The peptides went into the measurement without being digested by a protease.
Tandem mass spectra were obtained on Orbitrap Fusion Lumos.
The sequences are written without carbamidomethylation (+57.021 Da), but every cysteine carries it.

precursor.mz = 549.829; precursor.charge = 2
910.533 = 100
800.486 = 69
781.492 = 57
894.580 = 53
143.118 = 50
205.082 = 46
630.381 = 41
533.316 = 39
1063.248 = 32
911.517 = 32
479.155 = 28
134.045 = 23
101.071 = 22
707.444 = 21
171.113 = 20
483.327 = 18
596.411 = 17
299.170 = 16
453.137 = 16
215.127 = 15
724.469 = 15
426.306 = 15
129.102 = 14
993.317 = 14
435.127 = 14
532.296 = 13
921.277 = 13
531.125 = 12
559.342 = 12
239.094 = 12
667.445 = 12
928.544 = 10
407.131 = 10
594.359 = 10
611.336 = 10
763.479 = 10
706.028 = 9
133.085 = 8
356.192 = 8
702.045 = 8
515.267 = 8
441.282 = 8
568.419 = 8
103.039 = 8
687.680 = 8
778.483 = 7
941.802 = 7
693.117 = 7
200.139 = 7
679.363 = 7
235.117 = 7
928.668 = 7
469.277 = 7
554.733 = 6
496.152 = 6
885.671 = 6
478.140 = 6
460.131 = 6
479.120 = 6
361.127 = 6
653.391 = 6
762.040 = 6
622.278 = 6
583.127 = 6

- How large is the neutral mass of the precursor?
  Neutral mass: 1097.643 Da; formula: (m/z − 1.00728) × 2.

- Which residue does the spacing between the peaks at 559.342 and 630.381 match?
  Difference 71.039, in line with alanine (A) (residue mass 71.037).

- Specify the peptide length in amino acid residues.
  Residue count: 11.

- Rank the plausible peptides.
  GIQGLAKLIAD
Confidence: 99%
Alternatives: none found

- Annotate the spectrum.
  101.071: imm. Q | 134.045: y1 | 143.118: a2 | 171.113: b2 | 200.139: AK internal | 205.082: y2 | 299.170: b3 | 356.192: b4 | 426.306: LAKL internal | 441.282: a5 | 469.277: b5 | 559.342: y5 | 630.381: y6 | 763.479: b8-H2O | 781.492: b8 | 800.486: y8 | 894.580: b9 | 910.533: y9-H2O | 911.517: y9-NH3 | 928.544: y9

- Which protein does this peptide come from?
  Flap endonuclease 1 (FEN1, P39748), residues 2 to 12.

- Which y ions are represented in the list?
  y1, y2, y5, y6, y8 and y9.

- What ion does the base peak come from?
  m/z 910.533 corresponds to y9-H2O, i.e. the last 9 residues (QGLAKLIAD), charge 1+ after loss of water.

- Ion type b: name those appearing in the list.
  b2, b3, b4, b5, b8 and b9.